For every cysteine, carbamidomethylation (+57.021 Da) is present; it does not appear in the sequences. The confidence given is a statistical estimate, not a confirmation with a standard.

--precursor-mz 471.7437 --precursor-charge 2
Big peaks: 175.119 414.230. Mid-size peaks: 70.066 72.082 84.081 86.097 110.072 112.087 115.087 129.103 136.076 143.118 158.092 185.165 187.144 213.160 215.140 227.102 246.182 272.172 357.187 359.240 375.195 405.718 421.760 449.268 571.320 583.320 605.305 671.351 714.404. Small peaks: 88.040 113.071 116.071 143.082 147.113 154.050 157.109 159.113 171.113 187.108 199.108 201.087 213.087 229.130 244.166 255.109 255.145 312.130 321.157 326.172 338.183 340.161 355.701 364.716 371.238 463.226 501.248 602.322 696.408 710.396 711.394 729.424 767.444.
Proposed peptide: DRGLYYR (99%)
PTMs: none
Monoisotopic mass: 941.4719 Da
Precursor error: +1.0 ppm
Bond coverage: 5 of 6
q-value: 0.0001
Protein: Pup--protein ligase (pafA, Q0RLT2)
Location: 363-369
Organism: Frankia alni
Neutral mass: 941.473 Da
Order not fixed by the main ion series: G3-L4
Peaks accounted for:
86.097 → imm(L/I)
88.040 → a1
112.087 → imm(R-NH3)
136.076 → imm(Y)
157.109 → y1-H2O
158.092 → y1-NH3
175.119 → y1
255.109 → b2-NH3
312.130 → b3-NH3
321.157 → y2-NH3
338.183 → y2
405.718 → y6-NH3(2+)
414.230 → y6(2+)
463.226 → prec-NH3(2+)
501.248 → y3
605.305 → b5
671.351 → y5
Looks chimeric with: TLRPDLAR, charge 2, m/z 471.28; its peaks: b2 215.140, y3 359.240, b3 371.238, y5 571.320, b5 583.320, b6 696.408, b7 767.444

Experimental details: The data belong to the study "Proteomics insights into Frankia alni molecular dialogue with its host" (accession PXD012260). The material is from Frankia alni ACN14a. Sample conditions: strain: ACN14a. Digestion protease: trypsin. Measured on Q Exactive.